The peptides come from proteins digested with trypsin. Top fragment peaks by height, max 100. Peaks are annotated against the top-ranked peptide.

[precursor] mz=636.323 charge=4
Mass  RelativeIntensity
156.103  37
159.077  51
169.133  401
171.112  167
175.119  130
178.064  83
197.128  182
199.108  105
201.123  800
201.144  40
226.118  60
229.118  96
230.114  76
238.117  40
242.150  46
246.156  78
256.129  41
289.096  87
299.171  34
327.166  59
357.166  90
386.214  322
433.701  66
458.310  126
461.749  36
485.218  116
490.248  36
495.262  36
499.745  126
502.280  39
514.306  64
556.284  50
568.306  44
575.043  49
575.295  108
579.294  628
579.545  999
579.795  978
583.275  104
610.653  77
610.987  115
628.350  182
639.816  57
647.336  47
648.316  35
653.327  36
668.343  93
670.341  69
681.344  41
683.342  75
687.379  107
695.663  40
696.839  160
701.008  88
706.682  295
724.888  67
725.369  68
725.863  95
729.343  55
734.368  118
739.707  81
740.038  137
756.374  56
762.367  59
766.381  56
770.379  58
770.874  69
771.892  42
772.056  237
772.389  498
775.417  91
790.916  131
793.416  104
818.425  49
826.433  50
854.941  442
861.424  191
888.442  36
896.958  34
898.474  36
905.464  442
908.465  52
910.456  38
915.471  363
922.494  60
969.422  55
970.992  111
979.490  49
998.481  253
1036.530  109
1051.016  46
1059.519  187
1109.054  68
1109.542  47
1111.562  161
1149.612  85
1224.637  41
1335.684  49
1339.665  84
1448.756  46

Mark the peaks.
175.119 = y1 | 201.123 = a2 | 229.118 = b2 | 386.214 = y3 | 461.749 = y7++ | 485.218 = internal-PVC[+57.0215]Q | 514.306 = y4 | 579.294 = y18++++ | 579.545 = y18++++ isotope | 579.795 = y18++++ 2nd isotope | 610.653 = y14+++ | 610.987 = y14+++ isotope | 628.350 = y5 | 653.327 = y15+++ | 668.343 = y10++ | 706.682 = y16+++ | 724.888 = y11++ | 729.343 = internal-PVC[+57.0215]QPF | 739.707 = y17+++ | 740.038 = y17+++ isotope | 772.056 = y18+++ | 772.389 = y18+++ isotope | 775.417 = y6 | 793.416 = y12++ | 905.464 = y7-NH3 | 915.471 = y14++ | 922.494 = y7 | 970.992 = y15-NH3++ | 979.490 = y15++ | 1036.530 = y8 | 1051.016 = y16-NH3++ | 1059.519 = y16++ | 1109.054 = y17++ | 1149.612 = y9 | 1335.684 = y10 | 1448.756 = y11

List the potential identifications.
DIPVC[+57.0215]QPFHLE[+57.0215]LNFFNKPNR
ID confidence: fairly high, 90%
Runners-up: nothing close